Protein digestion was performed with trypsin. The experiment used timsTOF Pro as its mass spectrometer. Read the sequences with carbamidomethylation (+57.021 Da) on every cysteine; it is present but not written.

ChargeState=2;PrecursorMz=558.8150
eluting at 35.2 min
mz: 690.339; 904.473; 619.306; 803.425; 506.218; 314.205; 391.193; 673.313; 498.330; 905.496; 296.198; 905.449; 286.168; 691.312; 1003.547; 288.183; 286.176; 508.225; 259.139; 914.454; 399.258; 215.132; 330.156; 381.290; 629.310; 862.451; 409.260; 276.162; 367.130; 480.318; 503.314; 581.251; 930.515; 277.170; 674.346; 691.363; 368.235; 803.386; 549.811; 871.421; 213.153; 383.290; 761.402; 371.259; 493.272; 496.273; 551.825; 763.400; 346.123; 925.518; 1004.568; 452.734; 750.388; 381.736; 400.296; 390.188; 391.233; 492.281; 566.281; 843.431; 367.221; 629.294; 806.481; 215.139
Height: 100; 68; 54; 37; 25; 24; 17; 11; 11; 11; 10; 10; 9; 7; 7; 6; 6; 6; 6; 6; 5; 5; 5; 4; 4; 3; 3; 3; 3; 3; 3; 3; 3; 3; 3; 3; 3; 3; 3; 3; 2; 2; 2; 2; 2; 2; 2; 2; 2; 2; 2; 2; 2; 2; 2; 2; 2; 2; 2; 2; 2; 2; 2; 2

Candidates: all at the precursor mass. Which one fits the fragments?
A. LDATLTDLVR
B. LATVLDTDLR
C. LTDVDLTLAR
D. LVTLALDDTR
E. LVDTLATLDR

D, sequence LVTLALDDTR. Matching the b and y ions to the spectrum gives 2 for A, 4 for B, 2 for C, 11 for D and 3 for E.

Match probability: 0.99
Peak annotations:
m/z 276.162: y2+
m/z 391.193: y3+
m/z 506.218: y4+
m/z 619.306: y5+
m/z 690.339: y6+
m/z 803.425: y7+
m/z 904.473: y8+
m/z 452.734: y8++
m/z 1003.547: y9+
m/z 314.205: b3+
m/z 498.330: b5+
m/z 259.139: y2-NH3+
m/z 673.313: y6-NH3+
m/z 493.272: y9-H2O++
m/z 296.198: b3-H2O+
m/z 480.318: b5-H2O+
m/z 549.811: precursor-H2O++
m/z 215.139: internal-TL
m/z 286.176: internal-TLA
m/z 399.258: internal-TLAL